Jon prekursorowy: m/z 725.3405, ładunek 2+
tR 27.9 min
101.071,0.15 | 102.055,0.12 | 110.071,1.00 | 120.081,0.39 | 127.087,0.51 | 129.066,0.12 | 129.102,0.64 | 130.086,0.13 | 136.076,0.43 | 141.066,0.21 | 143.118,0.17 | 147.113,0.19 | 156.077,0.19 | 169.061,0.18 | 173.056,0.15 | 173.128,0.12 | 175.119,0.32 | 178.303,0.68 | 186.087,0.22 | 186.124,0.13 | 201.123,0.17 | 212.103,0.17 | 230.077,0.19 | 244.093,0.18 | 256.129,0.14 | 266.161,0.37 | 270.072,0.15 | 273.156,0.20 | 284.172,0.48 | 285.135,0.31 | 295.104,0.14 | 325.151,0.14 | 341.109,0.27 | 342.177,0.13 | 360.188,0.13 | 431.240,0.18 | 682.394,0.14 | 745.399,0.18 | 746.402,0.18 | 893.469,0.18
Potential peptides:
1) ANDGAEFGGSLFHK, probability 0.85
Modified residues: none | Chemical formula: C64H92N18O21 | Calculated monoisotopic mass: 1448.6684 Da | Intensity explained: 45% | Bond coverage: 5 of 13 | Organism: Scylla paramamosain | Peptide ends: one end was not made by the enzyme | Stretches of unproven order: A1-N2, D3-F7, G8-L11
Fragment matches: Imm-H 110.071 | y1-H2O 129.102 | y2 284.172 | Imm-F 120.081 | y2-H2O 266.161 | b4-NH3 341.109 | b2 186.087 | y1 147.113 | y3 431.240 | b2-NH3 169.061 | y7 745.399 | internal DGA 244.093 | y1-NH3 130.086 | Imm-E 102.055

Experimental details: The sample was obtained from Scylla paramamosain. Digestion was done with trypsin. Acquired on Orbitrap Fusion Lumos with HCD.